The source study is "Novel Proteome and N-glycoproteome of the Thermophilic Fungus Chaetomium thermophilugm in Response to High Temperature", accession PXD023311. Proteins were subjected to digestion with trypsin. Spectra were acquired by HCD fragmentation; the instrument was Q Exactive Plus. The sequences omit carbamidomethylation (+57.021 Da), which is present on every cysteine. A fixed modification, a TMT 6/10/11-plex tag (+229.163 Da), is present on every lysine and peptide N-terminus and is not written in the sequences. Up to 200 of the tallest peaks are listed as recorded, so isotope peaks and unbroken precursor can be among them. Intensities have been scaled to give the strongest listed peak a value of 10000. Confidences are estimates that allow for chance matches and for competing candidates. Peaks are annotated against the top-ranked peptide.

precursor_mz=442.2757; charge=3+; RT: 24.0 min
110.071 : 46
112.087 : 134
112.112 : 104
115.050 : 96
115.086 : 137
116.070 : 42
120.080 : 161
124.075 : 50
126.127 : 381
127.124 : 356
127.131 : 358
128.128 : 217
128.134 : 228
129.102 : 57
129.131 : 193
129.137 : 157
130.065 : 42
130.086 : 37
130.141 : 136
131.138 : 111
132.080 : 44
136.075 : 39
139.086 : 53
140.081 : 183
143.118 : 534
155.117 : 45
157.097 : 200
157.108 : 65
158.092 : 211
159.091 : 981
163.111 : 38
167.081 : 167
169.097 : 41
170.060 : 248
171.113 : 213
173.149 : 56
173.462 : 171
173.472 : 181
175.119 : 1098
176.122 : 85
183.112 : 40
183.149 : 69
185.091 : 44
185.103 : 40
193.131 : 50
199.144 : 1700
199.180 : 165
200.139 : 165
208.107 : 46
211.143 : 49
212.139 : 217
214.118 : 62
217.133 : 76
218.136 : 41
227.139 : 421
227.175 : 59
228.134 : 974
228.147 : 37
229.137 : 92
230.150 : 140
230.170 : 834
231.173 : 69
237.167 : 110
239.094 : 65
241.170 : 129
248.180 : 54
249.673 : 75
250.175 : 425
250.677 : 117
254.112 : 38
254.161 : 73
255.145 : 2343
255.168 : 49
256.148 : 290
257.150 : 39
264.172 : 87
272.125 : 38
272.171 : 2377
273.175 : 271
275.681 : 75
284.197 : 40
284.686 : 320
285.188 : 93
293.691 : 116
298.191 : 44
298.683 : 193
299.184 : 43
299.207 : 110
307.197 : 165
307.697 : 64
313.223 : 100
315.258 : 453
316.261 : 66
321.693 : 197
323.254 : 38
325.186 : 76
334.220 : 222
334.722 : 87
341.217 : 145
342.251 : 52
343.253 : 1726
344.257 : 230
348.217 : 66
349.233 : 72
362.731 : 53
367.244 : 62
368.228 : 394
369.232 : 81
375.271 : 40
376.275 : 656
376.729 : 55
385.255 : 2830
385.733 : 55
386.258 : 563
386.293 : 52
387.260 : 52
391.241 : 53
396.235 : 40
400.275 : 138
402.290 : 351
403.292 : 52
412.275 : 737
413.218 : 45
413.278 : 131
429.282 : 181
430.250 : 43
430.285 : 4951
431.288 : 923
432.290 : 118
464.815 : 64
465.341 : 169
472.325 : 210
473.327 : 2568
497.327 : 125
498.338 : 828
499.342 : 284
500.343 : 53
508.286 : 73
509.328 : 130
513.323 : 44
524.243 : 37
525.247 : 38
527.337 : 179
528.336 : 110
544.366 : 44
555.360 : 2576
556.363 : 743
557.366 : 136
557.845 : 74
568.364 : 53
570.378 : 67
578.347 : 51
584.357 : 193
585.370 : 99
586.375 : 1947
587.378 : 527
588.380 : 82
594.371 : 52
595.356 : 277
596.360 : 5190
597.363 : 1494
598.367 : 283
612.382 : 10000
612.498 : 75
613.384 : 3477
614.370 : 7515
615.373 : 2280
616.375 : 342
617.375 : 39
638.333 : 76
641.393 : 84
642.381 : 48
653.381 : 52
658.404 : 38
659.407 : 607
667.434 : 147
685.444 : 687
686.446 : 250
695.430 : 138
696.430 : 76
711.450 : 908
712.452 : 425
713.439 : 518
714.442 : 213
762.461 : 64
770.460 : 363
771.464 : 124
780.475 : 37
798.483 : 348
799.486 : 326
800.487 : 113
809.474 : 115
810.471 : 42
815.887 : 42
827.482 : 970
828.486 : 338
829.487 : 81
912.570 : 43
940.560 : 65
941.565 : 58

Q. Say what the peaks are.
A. y1 = 175.12 | y2 = 272.17 | y3 = 385.26 | y3^2 = 193.13 | y4 = 498.34 | y4^2 = 249.67 | y5 = 555.36 | y6 = 612.38 | y7 = 711.45 | y8 = 798.48 | y9^3 = 299.18 | b1 = 343.25 | b2 = 430.29 | b3 = 527.34 | b4 = 614.37 | b5 = 713.44 | b6 = 770.46 | b7 = 827.48 | b8 = 940.56 | y1-18 = 157.11 | y1-17 = 158.09 | y2-18 = 254.16 | y2-17 = 255.15 | y3-18 = 367.24 | y3-17 = 368.23 | y6-17 = 595.36 | y8-18 = 780.48 | b2-18 = 412.28 | b3-18 = 509.33 | b4-18 = 596.36 | b5-18 = 695.43 | b7-18 = 809.47 | a1 = 315.26 | a2 = 402.29 | a4 = 586.38 | a5 = 685.44 | a7 = 799.49 | a8 = 912.57 | internal GG = 115.05 | internal VG-28 = 129.10 | internal GI-28 = 143.12 | internal VG = 157.10 | internal SP-18 = 167.08 | internal GI = 171.11 | internal LP-28 = 183.15 | internal SP = 185.09 | internal IL-28 = 199.18 | internal LP = 211.14 | internal VGG = 214.12 | internal IL = 227.18 | internal GGI = 228.13 | internal SPS-18 = 254.11 | internal SPS = 272.13 | internal GIL = 284.20 | internal GGIL = 341.22 | Imm-R-17 = 112.09 | cleaved tag = 230.17 | tag reporter = 126.13 | tag reporter = 127.12 | tag reporter = 127.13 | tag reporter = 128.13 | tag reporter = 128.13 | tag reporter = 129.13 | tag reporter = 129.14 | tag reporter = 130.14 | tag reporter = 131.14 | y1 iso1 = 176.12 | internal GGI iso1 = 229.14 | cleaved tag iso1 = 231.17 | y2-17 iso1 = 256.15 | y2-17 iso2 = 257.15 | y2 iso1 = 273.18 | a1 iso1 = 316.26 | b1 iso1 = 344.26 | y3-17 iso1 = 369.23 | y3 iso1 = 386.26 | y3 iso2 = 387.26 | a2 iso1 = 403.29 | b2-18 iso1 = 413.28 | b2 iso1 = 431.29 | b2 iso2 = 432.29 | y4 iso1 = 499.34 | y4 iso2 = 500.34 | b3 iso1 = 528.34 | y5 iso1 = 556.36 | y5 iso2 = 557.37 | a4 iso1 = 587.38 | a4 iso2 = 588.38 | b4-18 iso1 = 597.36 | b4-18 iso2 = 598.37 | y6 iso1 = 613.38 | b4 iso1 = 615.37 | b4 iso2 = 616.38 | b4 iso3 = 617.38 | a5 iso1 = 686.45 | b5-18 iso1 = 696.43 | y7 iso1 = 712.45 | b5 iso1 = 714.44 | b6 iso1 = 771.46 | a7 iso1 = 800.49 | b7-18 iso1 = 810.47 | b7 iso1 = 828.49 | b7 iso2 = 829.49 | b8 iso1 = 941.57

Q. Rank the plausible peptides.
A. LSPSVGGILPR, probability 0.99